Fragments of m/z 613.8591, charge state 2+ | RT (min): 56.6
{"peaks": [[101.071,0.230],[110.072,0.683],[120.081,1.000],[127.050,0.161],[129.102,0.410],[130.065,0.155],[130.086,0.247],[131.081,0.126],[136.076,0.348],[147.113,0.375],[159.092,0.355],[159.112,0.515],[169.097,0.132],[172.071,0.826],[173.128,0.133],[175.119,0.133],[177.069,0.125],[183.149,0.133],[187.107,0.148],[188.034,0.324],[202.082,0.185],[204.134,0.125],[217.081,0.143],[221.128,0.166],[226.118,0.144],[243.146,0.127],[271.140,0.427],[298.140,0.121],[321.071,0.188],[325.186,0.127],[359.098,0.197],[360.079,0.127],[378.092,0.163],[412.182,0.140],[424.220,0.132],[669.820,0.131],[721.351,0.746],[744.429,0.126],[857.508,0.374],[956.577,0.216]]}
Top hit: GNVVLQQDLLK, confident, 99%
Modified residues: none; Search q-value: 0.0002; Protein: polyribonucleotide nucleotidyltransferase (PNPase, Q5U1D1)
Annotation: 147.11 [y1], 744.43 [y6], 857.51 [y7], 956.58 [y8], 172.07 [b2], 271.14 [b3], 129.10 [y1-18], 130.09 [y1-17], 243.15 [a3], 101.07 [immonium Q]

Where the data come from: Species: Drosophila melanogaster. Proteolysis was carried out with trypsin. Acquired on Q Exactive with HCD.